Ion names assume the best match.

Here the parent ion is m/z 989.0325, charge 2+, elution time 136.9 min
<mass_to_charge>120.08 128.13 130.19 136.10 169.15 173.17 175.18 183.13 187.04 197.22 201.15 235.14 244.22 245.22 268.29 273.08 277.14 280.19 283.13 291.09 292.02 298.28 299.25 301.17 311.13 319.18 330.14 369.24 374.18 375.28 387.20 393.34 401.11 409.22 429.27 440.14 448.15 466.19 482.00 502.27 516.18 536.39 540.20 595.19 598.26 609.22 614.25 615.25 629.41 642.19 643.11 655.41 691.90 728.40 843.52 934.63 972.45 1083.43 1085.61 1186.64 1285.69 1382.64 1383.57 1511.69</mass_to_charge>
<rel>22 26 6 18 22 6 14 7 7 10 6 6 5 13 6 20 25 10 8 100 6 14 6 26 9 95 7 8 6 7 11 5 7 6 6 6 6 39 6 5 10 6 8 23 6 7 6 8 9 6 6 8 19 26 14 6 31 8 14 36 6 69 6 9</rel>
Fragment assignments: 175.18 y1 +R; 387.20 y3 +IV; 516.18 y4 +E; 629.41 y5 +L; 728.40 y6 +V; 843.52 y7 +D; 972.45 y8 +E; 1085.61 y9 +L; 1186.64 y10 +T; 1285.69 y11 +V; 1382.64 y12 +P; 691.90 y12++; 1511.69 y13 +E; 319.18 b2 +(+42.01)-LY; 466.19 b3 +F; 595.19 b4 +E; 369.24 y3-H2O; 301.17 b2-H2O; 448.15 b3-H2O; 128.13 a1; 291.09 a2; 120.08 imm F; 136.10 imm Y; 1383.57 y12 isotope
Rank 1: (+42.01)-LYFEPVTLEDVLEIVR (prob. 85%)
Formula: C93H145N19O28
Precursor error: -0.1 ppm
Explained intensity: 66%
Backbone bonds with an ion: 13 of 15
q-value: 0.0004
Order not shown by the fragments: L1-Y2, I14-V15

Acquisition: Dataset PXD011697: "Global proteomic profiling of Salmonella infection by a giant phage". Recorded for this sample: organism: Salmonella enterica serovar Typhimurium; material: cells; medium: M9CA medium with glucose. enzyme=trypsin. Instrument | Orbitrap Fusion Lumos. Low-resolution MS/MS; allow 0.5 m/z on fragment masses.